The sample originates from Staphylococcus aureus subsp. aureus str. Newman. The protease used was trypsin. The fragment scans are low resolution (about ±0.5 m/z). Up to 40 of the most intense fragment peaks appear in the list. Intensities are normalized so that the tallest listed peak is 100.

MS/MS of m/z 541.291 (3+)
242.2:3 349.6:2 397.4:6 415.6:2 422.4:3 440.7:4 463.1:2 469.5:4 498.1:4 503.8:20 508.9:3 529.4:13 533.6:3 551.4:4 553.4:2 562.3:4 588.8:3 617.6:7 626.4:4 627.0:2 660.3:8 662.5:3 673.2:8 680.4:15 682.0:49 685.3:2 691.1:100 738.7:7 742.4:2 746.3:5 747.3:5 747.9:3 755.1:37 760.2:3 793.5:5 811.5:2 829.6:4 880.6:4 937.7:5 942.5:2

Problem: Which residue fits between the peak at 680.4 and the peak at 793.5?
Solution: The spacing comes out at 113.1. That corresponds to leucine or isoleucine (L/I), residue mass 113.1.

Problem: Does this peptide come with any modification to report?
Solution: None to report.

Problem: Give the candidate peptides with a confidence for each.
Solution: IKEQWGSLEEFKK
Confidence in the match: very strong, 99%

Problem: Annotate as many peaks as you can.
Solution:
397.4 y6²⁺
422.4 y3
469.5 y8²⁺
503.8 y12³⁺
551.4 y4
562.3 y9²⁺
626.4 y10²⁺
662.5 y5-H2O
680.4 y5
682.0 y11-H2O²⁺
691.1 y11²⁺
742.4 b6
755.1 y12²⁺
793.5 y6
811.5 b7-H2O
829.6 b7
880.6 y7
937.7 y8
942.5 b8